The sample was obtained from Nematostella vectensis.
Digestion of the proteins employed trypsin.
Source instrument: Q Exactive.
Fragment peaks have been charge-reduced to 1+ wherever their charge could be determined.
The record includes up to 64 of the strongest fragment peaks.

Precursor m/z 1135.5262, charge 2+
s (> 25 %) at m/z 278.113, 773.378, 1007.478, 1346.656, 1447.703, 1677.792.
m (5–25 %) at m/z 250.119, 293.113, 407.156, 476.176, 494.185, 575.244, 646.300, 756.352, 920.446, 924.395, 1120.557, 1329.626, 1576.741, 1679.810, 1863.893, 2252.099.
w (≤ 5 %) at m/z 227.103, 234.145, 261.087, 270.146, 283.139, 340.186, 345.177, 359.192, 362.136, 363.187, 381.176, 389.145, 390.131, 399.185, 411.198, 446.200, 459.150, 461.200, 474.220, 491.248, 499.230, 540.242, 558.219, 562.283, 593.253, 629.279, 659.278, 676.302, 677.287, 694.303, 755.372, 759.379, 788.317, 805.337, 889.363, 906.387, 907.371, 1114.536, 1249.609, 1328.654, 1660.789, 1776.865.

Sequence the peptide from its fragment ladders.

The precursor at m/z 1135.5262, charge 2+, has a neutral mass of 2269.038 Da.

Reading from the C-terminal end, the y series starts at water plus a proton (19.018):
y2 234.145: +215.127 = a gap that fits K + S (order open)
y3 363.187: +129.042 = E
y4 491.248: +128.061 = Q
y5 562.283: +71.035 = A
y7 773.378: +211.095 = a gap that fits N + P (order open)
y8 920.446: +147.068 = F
y9 1007.478: +87.032 = S
y10 1120.557: +113.079 = L/I
y11 1249.609: +129.052 = E
y12 1346.656: +97.047 = P
y13 1447.703: +101.047 = T
y14 1576.741: +129.038 = E
y15 1677.792: +101.051 = T
y16 1776.865: +99.073 = V
y17 1863.893: +87.028 = S
From the last y ion up to MH+: 406.15 = an unassigned stretch

b ladder from the N-terminus, baseline proton = 1.007:
b2 278.113: +277.106 = a gap that fits N + Y (order open)
b3 407.156: +129.043 = E
b4 494.185: +87.029 = S
b5 593.253: +99.068 = V
b6 694.303: +101.050 = T
b8 924.395: +230.092 = a gap that fits E + T, or M + V (order open)

Result: <277.106>ESVTETPELSF<211.095>AQE<215.127>, incomplete where a mass is shown. Any L could be I.

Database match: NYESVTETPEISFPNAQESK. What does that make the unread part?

NY weighs 277.106, for the gap of 277.106.
PN weighs 211.096, for the gap of 211.095.
SK weighs 215.127, for the gap of 215.127.
Calculated mass 2269.039 Da; observed 2269.038 Da.

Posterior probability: 99%
Matched peaks: y2+ = 234.145, y3+ = 363.187, y4+ = 491.248, y5+ = 562.283, y7+ = 773.378, y8+ = 920.446, y9+ = 1007.478, y10+ = 1120.557, y11+ = 1249.609, y12+ = 1346.656, y13+ = 1447.703, y14+ = 1576.741, y15+ = 1677.792, y16+ = 1776.865, y17+ = 1863.893, b2+ = 278.113, b3+ = 407.156, b4+ = 494.185, b5+ = 593.253, b6+ = 694.303, b8+ = 924.395, y3-H2O+ = 345.177, y4-NH3+ = 474.220, y7-H2O+ = 755.372, y7-NH3+ = 756.352, y12-H2O+ = 1328.654, y12-NH3+ = 1329.626, b2-NH3+ = 261.087, b3-H2O+ = 389.145, b3-NH3+ = 390.131, b4-H2O+ = 476.176, b5-H2O+ = 575.244, b7-H2O+ = 805.337, b8-H2O+ = 906.387, b8-NH3+ = 907.371, a2+ = 250.119, int(PE) = 227.103, int(PNA) = 283.139, int(YE) = 293.113, int(PEI) = 340.186, int(PNAQ) = 411.198, int(SFPN) = 446.200, int(PNAQE) = 540.242